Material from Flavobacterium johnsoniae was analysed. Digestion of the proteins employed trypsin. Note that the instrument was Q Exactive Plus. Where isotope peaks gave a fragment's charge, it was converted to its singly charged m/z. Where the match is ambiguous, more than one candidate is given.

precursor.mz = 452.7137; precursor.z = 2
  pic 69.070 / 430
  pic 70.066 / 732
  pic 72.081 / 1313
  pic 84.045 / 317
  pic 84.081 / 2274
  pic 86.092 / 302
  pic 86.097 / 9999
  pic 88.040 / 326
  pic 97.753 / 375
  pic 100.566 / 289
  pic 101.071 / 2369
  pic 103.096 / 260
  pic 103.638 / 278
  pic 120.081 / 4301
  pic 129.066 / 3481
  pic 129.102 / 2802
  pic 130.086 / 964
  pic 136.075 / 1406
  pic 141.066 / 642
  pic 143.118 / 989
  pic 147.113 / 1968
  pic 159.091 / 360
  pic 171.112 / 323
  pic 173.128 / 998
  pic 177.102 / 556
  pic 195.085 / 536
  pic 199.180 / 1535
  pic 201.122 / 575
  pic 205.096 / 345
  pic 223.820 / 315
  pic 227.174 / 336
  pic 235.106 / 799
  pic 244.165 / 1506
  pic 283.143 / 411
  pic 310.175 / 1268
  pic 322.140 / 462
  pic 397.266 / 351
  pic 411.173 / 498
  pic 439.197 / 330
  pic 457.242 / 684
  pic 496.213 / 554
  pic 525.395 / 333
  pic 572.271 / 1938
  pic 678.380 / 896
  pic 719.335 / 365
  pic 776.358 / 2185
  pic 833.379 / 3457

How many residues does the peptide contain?
Length: 8 residues.

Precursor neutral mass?
Result 903.413 Da; calc: (m/z − 1.00728) × 2.

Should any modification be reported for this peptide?
No modification to report.

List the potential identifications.
AGGFDFYK
Assignment confidence: near certain, 99%
Alternatives: none found

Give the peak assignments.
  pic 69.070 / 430 unassigned
  pic 70.066 / 732 unassigned
  pic 72.081 / 1313 unassigned
  pic 84.045 / 317 unassigned
  pic 84.081 / 2274 K-NH3 immonium
  pic 86.092 / 302 unassigned
  pic 86.097 / 9999 unassigned
  pic 88.040 / 326 D immonium
  pic 97.753 / 375 unassigned
  pic 100.566 / 289 unassigned
  pic 101.071 / 2369 a2
  pic 103.096 / 260 unassigned
  pic 103.638 / 278 unassigned
  pic 120.081 / 4301 F immonium
  pic 129.066 / 3481 b2
  pic 129.102 / 2802 y1-H2O
  pic 130.086 / 964 y1-NH3
  pic 136.075 / 1406 Y immonium
  pic 141.066 / 642 unassigned
  pic 143.118 / 989 unassigned
  pic 147.113 / 1968 y1
  pic 159.091 / 360 unassigned
  pic 171.112 / 323 unassigned
  pic 173.128 / 998 unassigned
  pic 177.102 / 556 GF-CO internal
  pic 195.085 / 536 unassigned
  pic 199.180 / 1535 unassigned
  pic 201.122 / 575 unassigned
  pic 205.096 / 345 GF internal
  pic 223.820 / 315 unassigned
  pic 227.174 / 336 unassigned
  pic 235.106 / 799 unassigned
  pic 244.165 / 1506 unassigned
  pic 283.143 / 411 unassigned
  pic 310.175 / 1268 y2
  pic 322.140 / 462 unassigned
  pic 397.266 / 351 unassigned
  pic 411.173 / 498 unassigned
  pic 439.197 / 330 unassigned
  pic 457.242 / 684 y3
  pic 496.213 / 554 unassigned
  pic 525.395 / 333 unassigned
  pic 572.271 / 1938 y4
  pic 678.380 / 896 unassigned
  pic 719.335 / 365 y5
  pic 776.358 / 2185 y6
  pic 833.379 / 3457 y7

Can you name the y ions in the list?
y1, y2, y3, y4, y5, y6 and y7.

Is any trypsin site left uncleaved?
None.